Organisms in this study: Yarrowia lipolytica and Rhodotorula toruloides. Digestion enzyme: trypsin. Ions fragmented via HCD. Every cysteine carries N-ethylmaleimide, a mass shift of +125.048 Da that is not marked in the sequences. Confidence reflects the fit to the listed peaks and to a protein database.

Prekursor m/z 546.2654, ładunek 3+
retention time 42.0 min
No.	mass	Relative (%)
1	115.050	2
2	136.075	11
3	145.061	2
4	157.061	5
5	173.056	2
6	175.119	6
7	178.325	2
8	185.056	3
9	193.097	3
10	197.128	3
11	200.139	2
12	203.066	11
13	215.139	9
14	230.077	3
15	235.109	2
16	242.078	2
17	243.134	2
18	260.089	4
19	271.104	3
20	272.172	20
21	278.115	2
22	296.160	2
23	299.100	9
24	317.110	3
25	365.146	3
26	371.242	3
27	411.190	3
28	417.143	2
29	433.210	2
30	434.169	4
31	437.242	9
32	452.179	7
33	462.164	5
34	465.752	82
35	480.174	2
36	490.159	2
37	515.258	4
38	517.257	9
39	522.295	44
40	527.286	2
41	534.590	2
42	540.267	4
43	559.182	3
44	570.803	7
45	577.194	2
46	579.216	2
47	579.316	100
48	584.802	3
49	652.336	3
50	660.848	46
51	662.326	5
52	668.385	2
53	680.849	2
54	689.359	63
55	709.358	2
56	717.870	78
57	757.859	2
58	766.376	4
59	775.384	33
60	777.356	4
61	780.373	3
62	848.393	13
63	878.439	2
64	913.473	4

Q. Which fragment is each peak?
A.
* 115.050 = int. GG
* 136.075 = Y immonium
* 145.061 = int. DG-CO
* 173.056 = int. DG
* 175.119 = y1
* 185.056 = b2-H2O
* 197.128 = int. PV
* 203.066 = b2
* 230.077 = int. DGG
* 242.078 = b3-H2O
* 260.089 = b3
* 278.115 = int. YN
* 299.100 = b4-H2O
* 317.110 = b4
* 371.242 = y3
* 437.242 = y8^2
* 452.179 = a5
* 462.164 = b5-H2O
* 465.752 = y9^2
* 480.174 = b5
* 517.257 = y15^3
* 522.295 = y10^2
* 540.267 = p-H2O^3
* 570.803 = y11-NH3^2
* 577.194 = b6-NH3
* 579.316 = y11^2
* 652.336 = y12-NH3^2
* 660.848 = y12^2
* 668.385 = y6-NH3
* 680.849 = y13-NH3^2
* 689.359 = y13^2
* 709.358 = y14-NH3^2
* 717.870 = y14^2
* 766.376 = y15-H2O^2
* 775.384 = y15^2
* 913.473 = y9-NH3

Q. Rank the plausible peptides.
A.
  SDGGYNLGGMTGRPVR	secure, 99%